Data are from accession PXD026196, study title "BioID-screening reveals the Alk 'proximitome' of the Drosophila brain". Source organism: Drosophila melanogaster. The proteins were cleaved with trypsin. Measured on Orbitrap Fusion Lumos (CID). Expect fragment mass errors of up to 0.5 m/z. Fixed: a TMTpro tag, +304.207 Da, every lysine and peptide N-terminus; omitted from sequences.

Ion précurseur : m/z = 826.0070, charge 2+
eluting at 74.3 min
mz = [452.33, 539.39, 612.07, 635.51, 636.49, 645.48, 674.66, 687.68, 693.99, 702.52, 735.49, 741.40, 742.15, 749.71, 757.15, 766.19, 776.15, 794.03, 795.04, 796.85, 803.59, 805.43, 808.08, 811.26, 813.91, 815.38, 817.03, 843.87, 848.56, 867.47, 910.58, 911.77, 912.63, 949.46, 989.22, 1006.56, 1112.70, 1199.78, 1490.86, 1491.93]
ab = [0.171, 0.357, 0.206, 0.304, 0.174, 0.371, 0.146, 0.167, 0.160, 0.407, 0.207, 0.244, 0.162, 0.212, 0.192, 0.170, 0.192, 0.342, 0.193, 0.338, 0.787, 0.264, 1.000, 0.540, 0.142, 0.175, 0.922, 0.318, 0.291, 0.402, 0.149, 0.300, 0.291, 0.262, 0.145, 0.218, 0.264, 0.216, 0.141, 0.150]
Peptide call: FSPLVTGPPK
Estimated probability: 0.99
Modified residues: only the fixed ones | Molecular formula: C66[13C]14H129N13[15N]4O19 | Calculated mass: 1650.0002 Da | Precursor mass error: -0.4 ppm | Intensity explained: 34% | From protein: Bip2 protein (Taf3, Q9XZU7)
Labelled peaks:
- precursor-H2O(2+), 817.03
- y5, 803.59
- y4, 702.52
- y3, 645.48
- b2, 539.39
- b5, 848.56
- y8, 1112.70
- b7, 1006.56
- y9, 1199.78
- b1, 452.33